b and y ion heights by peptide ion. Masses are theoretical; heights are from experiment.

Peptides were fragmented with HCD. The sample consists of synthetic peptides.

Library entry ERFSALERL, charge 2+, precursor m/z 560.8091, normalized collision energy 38
132.102 (33%) [y1]  286.151 (36%) [b2]  288.203 (41%) [y2]  417.246 (23%) [y3]  433.219 (7%) [b3]  495.262 (75%) [b8^2]
496.288 (77%) [y8^2]  520.251 (12%) [b4]  530.330 (24%) [y4]  591.289 (73%) [b5]  601.367 (31%) [y5]  688.399 (82%) [y6]
704.373 (100%) [b6]  833.415 (91%) [b7]  835.467 (93%) [y7]

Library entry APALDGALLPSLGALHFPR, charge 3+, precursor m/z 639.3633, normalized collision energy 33
169.097 (35%) [b2]  175.119 (22%) [y1]  240.134 (28%) [b3]  272.172 (13%) [y2]  278.653 (6%) [y4^2]  353.218 (29%) [b4]
399.224 (13%) [y7^2]  419.240 (13%) [y3]  455.767 (9%) [y8^2]  468.245 (14%) [b5]  499.283 (8%) [y9^2]  525.267 (10%) [b6]
547.809 (77%) [y10^2]  556.299 (18%) [y4]  604.351 (16%) [y11^2]  660.893 (4%) [y12^2]  669.383 (8%) [y5]  696.411 (5%) [y13^2]
709.388 (13%) [b8]  740.420 (7%) [y6]  782.436 (9%) [y15^2]  797.442 (30%) [y7]  822.472 (12%) [b9]  838.978 (6%) [y16^2]
874.496 (7%) [y17^2]  1006.557 (8%) [b11]  1094.611 (100%) [y10]  1119.641 (6%) [b12]  1207.695 (10%) [y11]

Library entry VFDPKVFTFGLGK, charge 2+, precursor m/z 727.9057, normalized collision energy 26
147.113 (3%) [y1]  204.134 (10%) [y2]  247.144 (7%) [b2]  317.218 (2%) [y3]  362.171 (15%) [b3]  374.240 (4%) [y4]
459.224 (1%) [b4]  498.797 (2%) [y9^2]  521.308 (3%) [y5]  547.324 (100%) [y10^2]  569.800 (1%) [b10^2]  587.319 (2%) [b5]
604.837 (16%) [y11^2]  622.356 (4%) [y6]  626.342 (1%) [b11^2]  678.372 (11%) [y12^2]  686.387 (4%) [b6]  769.424 (13%) [y7]
833.456 (2%) [b7]  868.493 (14%) [y8]  934.503 (1%) [b8]  996.588 (3%) [y9]  1081.572 (1%) [b9]  1093.641 (25%) [y10]
1138.593 (3%) [b10]  1208.667 (8%) [y11]  1251.677 (3%) [b11]  1308.699 (1%) [b12]

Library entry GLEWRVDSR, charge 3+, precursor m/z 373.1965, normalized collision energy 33
171.113 (9%) [b2]  175.119 (9%) [y1]  262.151 (100%) [y2]  300.155 (1%) [b3]  316.677 (4%) [y5^2]  321.672 (1%) [b5^2]
371.206 (2%) [b6^2]  377.178 (8%) [y3]  409.717 (36%) [y6^2]  472.235 (5%) [b8^2]  474.238 (36%) [y7^2]  476.246 (9%) [y4]
486.235 (1%) [b4]  530.780 (1%) [y8^2]  632.347 (1%) [y5]  642.336 (1%) [b5]

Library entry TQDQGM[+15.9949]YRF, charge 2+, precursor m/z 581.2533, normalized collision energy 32
166.086 (3%) [y1]  230.114 (48%) [b2]  322.187 (9%) [y2]  345.140 (14%) [b3]  409.187 (1%) [y6^2]  466.700 (1%) [y7^2]
473.199 (2%) [b4]  485.251 (16%) [y3]  498.714 (2%) [b8^2]  530.729 (1%) [y8^2]  632.286 (6%) [y4]  677.256 (1%) [b6]
689.308 (40%) [y5]  817.366 (32%) [y6]  932.393 (100%) [y7]  1060.452 (4%) [y8]

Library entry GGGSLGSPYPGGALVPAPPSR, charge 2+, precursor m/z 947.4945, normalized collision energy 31
115.050 (1%) [b2]  172.072 (1%) [b3]  175.119 (3%) [y1]  259.104 (5%) [b4]  359.204 (3%) [y3]  372.188 (3%) [b5]
429.209 (2%) [b6]  456.257 (35%) [y4]  516.241 (5%) [b7]  527.294 (4%) [y5]  559.819 (11%) [y12^2]  613.294 (2%) [b8]
624.346 (100%) [y6]  641.351 (3%) [y13^2]  689.878 (4%) [y14^2]  723.415 (13%) [y7]  733.394 (2%) [y15^2]  776.357 (6%) [b9]
836.499 (6%) [y8]  907.536 (4%) [y9]  930.432 (1%) [b11]  964.557 (5%) [y10]  987.453 (1%) [b12]  1021.579 (7%) [y11]
1058.490 (1%) [b13]  1118.632 (80%) [y12]  1171.574 (1%) [b14]  1270.643 (4%) [b15]  1281.695 (7%) [y13]  1378.748 (59%) [y14]
1438.733 (1%) [b17]  1465.780 (6%) [y15]  1522.801 (11%) [y16]

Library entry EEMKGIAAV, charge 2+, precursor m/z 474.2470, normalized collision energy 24
118.086 (100%) [y1]  189.123 (76%) [y2]  259.092 (11%) [b2]  260.160 (16%) [y3]  345.204 (3%) [y7^2]  380.189 (4%) [b7^2]
415.707 (10%) [b8^2]  430.266 (2%) [y5]  558.361 (10%) [y6]  688.333 (12%) [b6]  689.401 (26%) [y7]  759.371 (31%) [b7]
818.444 (3%) [y8]  830.408 (49%) [b8]

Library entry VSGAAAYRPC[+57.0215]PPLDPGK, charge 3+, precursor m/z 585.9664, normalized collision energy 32
147.113 (8%) [y1]  187.108 (14%) [b2]  204.134 (10%) [y2]  244.129 (4%) [b3]  301.187 (100%) [y3]  315.166 (2%) [b4]
386.203 (1%) [b5]  416.214 (5%) [y4]  568.798 (1%) [y10^2]  626.351 (2%) [y6]  650.329 (5%) [y11^2]  685.848 (8%) [y12^2]
721.366 (14%) [y13^2]  723.404 (5%) [y7]  756.885 (4%) [y14^2]  776.882 (1%) [b15^2]  785.396 (25%) [y15^2]  828.912 (28%) [y16^2]
980.487 (2%) [y9]  1033.488 (1%) [b10]

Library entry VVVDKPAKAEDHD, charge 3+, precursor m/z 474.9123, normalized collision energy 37
134.045 (3%) [y1]  199.144 (37%) [b2]  271.104 (36%) [y2]  386.131 (18%) [y3]  441.701 (32%) [y8^2]  505.749 (31%) [y9^2]
515.173 (10%) [y4]  563.262 (13%) [y10^2]  586.210 (30%) [y5]  612.796 (19%) [y11^2]  662.331 (7%) [y12^2]  714.305 (18%) [y6]
785.342 (17%) [y7]  882.395 (100%) [y8]  1010.490 (5%) [y9]  1125.517 (7%) [y10]

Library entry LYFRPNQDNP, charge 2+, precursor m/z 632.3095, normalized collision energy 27
116.071 (83%) [y1]  230.114 (11%) [y2]  277.155 (32%) [b2]  345.140 (2%) [y3]  396.214 (1%) [b6^2]  424.223 (2%) [b3]
460.243 (6%) [b7^2]  473.199 (1%) [y4]  517.756 (14%) [b8^2]  574.778 (27%) [b9^2]  575.767 (7%) [y9^2]  580.324 (31%) [b4]
677.377 (2%) [b5]  684.295 (7%) [y6]  791.420 (9%) [b6]  840.396 (7%) [y7]  919.478 (13%) [b7]  987.464 (31%) [y8]
1034.505 (63%) [b8]  1148.548 (100%) [b9]  1150.528 (23%) [y9]

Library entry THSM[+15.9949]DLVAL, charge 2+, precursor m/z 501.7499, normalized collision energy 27
132.102 (57%) [y1]  203.139 (90%) [y2]  239.114 (5%) [b2]  294.608 (4%) [b5^2]  302.207 (2%) [y3]  326.146 (2%) [b3]
351.150 (22%) [b6^2]  400.684 (11%) [b7^2]  436.203 (2%) [b8^2]  473.181 (2%) [b4]  588.208 (39%) [b5]  701.292 (92%) [b6]
800.361 (100%) [b7]  871.398 (37%) [b8]

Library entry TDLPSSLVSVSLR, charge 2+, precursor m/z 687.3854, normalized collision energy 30
175.119 (6%) [y1]  217.082 (39%) [b2]  288.203 (2%) [y2]  330.166 (12%) [b3]  375.235 (12%) [y3]  427.219 (1%) [b4]
474.303 (7%) [y4]  522.806 (83%) [y10^2]  561.336 (38%) [y5]  579.348 (19%) [y11^2]  601.283 (1%) [b6]  660.404 (37%) [y6]
714.367 (1%) [b7]  773.488 (14%) [y7]  813.435 (1%) [b8]  860.520 (23%) [y8]  947.552 (28%) [y9]  1044.605 (100%) [y10]
1157.689 (4%) [y11]

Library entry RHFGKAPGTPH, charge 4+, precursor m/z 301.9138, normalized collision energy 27
127.068 (1%) [y2^2]  147.587 (43%) [b2^2]  156.077 (63%) [y1]  177.592 (1%) [y3^2]  209.456 (3%) [b5^3]  221.121 (6%) [b3^2]
233.135 (9%) [b6^3]  249.632 (9%) [b4^2]  253.130 (100%) [y2]  254.629 (42%) [y5^2]  265.486 (3%) [b7^3]  284.493 (2%) [b8^3]
290.148 (2%) [y6^2]  294.167 (46%) [b2]  304.496 (3%) [y9^3]  313.680 (31%) [b5^2]  349.198 (59%) [b6^2]  350.526 (2%) [b10^3]
354.177 (5%) [y3]  382.706 (8%) [y8^2]  397.725 (1%) [b7^2]  411.199 (19%) [y4]  426.235 (3%) [b8^2]  441.236 (9%) [b3]
456.240 (3%) [y9^2]  476.759 (3%) [b9^2]  498.257 (25%) [b4]  508.251 (22%) [y5]  579.289 (8%) [y6]  626.352 (6%) [b5]
697.389 (2%) [b6]